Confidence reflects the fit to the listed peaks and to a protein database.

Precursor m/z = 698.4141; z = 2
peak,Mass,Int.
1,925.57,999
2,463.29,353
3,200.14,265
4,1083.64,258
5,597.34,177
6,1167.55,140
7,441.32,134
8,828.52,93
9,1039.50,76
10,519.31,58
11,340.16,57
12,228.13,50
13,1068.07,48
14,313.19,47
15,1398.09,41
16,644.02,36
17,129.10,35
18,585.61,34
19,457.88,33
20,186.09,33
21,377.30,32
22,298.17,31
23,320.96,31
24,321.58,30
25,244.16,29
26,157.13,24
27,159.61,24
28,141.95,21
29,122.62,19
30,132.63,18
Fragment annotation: 519.31: y5+ | 828.52: y8+ | 925.57: y9+ | 463.29: y9++ | 1083.64: y11+ | 313.19: b3+ | 129.10: y1-H2O+ | 597.34: y12-H2O++ | 157.13: a2+ | 186.09: QG internal
Possible identities:
#1 IAQGTPPLVVSSVK [90%]
Mods: none | Precursor mass error: +0.2 ppm | Bond coverage: 4 of 13 | Neutral mass: 1394.814 Da | Order taken from the database: I1-Q3, G4-T5, P7-V9, V10-K14

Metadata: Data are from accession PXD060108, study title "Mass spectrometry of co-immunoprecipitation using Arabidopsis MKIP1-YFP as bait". This sample is of Arabidopsis thaliana origin. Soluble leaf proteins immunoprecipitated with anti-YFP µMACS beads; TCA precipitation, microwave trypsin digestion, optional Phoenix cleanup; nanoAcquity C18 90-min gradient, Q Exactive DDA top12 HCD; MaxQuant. Experimental condition: strain: Col-0; extract: anti-YFP co-immunoprecipitate. Cleavage enzyme: trypsin. The data come from Q Exactive. The peak lists were processed by MaxQuant, which moves fragments of known charge to their 1+ m/z.